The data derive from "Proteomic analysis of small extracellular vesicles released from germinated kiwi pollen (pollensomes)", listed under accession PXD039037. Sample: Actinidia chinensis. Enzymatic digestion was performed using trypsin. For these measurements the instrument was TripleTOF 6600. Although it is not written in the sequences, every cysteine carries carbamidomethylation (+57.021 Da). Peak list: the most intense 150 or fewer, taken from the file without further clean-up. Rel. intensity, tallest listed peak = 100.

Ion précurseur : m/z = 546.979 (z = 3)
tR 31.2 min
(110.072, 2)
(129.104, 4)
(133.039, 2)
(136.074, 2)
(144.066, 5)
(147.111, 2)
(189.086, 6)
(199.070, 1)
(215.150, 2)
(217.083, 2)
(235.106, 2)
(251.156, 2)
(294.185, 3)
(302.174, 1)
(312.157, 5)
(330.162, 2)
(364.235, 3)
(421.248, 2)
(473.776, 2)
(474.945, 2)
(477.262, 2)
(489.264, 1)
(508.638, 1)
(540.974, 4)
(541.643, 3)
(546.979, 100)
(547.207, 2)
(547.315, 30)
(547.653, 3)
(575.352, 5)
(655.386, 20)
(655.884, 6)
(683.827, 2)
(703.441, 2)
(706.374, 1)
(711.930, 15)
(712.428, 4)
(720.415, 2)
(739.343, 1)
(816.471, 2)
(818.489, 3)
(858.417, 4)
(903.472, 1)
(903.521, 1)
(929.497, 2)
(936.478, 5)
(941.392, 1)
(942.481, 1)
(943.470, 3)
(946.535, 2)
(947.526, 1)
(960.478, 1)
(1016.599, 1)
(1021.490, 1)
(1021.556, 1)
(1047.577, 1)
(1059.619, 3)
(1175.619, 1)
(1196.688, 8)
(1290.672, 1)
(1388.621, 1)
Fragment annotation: 147.111: y1; 294.185: y2; 575.352: y5; 703.441: y6; 818.489: y7; 946.535: y8; 473.776: y8^2+; 1059.619: y9; 1196.688: y10; 655.386: y11^2+; 711.930: y12^2+; 508.638: y13^3+; 217.083: b2; 330.162: b3; 936.478: b8; 929.497: y8-17; 199.070: b2-18; 312.157: b3-18; 189.086: a2; 302.174: a3; 540.974: prec-18^3+; 546.979: prec^3+; 364.235: internal-ILH; 110.072: immonium H; 547.315: prec^3+ iso1; 547.653: prec^3+ iso2; 655.884: y11^2+ iso1; 712.428: y12^2+ iso1
Top hit: DTILHIQDKPALFK
Estimated probability: 0.99
PTMs: none
Elemental formula: C76H123N19O21
Monoisotopic mass: 1637.9141 Da
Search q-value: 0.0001
Order taken from the database: P10-L12